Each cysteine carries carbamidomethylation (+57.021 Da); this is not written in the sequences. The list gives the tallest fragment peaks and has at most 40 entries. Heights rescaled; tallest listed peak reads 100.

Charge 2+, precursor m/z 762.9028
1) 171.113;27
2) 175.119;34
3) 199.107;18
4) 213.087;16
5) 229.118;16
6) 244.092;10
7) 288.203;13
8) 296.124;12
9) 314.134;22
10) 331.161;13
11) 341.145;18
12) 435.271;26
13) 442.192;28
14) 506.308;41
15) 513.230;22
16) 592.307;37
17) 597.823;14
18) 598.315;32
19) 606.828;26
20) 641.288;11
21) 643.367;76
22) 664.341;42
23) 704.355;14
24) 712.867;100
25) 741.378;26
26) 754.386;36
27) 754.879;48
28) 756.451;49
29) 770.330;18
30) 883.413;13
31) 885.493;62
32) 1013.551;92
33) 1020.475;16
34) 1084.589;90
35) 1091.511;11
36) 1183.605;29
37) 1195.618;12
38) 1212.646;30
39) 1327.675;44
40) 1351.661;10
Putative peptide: EVIPAGEGQVELQR (0.60)
Neutral mass: 1523.791 Da
Peak assignments:
1) 171.113;27 unassigned
2) 175.119;34 y1
3) 199.107;18 unassigned
4) 213.087;16 unassigned
5) 229.118;16 b2
6) 244.092;10 unassigned
7) 288.203;13 unassigned
8) 296.124;12 unassigned
9) 314.134;22 unassigned
10) 331.161;13 unassigned
11) 341.145;18 unassigned
12) 435.271;26 unassigned
13) 442.192;28 unassigned
14) 506.308;41 unassigned
15) 513.230;22 unassigned
16) 592.307;37 y11 2+
17) 597.823;14 unassigned
18) 598.315;32 unassigned
19) 606.828;26 unassigned
20) 641.288;11 unassigned
21) 643.367;76 unassigned
22) 664.341;42 unassigned
23) 704.355;14 unassigned
24) 712.867;100 unassigned
25) 741.378;26 unassigned
26) 754.386;36 prec-NH3 2+
27) 754.879;48 unassigned
28) 756.451;49 unassigned
29) 770.330;18 unassigned
30) 883.413;13 unassigned
31) 885.493;62 unassigned
32) 1013.551;92 unassigned
33) 1020.475;16 unassigned
34) 1084.589;90 unassigned
35) 1091.511;11 unassigned
36) 1183.605;29 y11
37) 1195.618;12 unassigned
38) 1212.646;30 unassigned
39) 1327.675;44 unassigned
40) 1351.661;10 unassigned

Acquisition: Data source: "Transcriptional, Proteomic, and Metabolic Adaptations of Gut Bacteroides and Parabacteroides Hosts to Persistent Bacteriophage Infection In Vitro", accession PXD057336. The proteins had been digested by trypsin. Peptides were fragmented with HCD and the spectra were recorded on Orbitrap Exploris 480.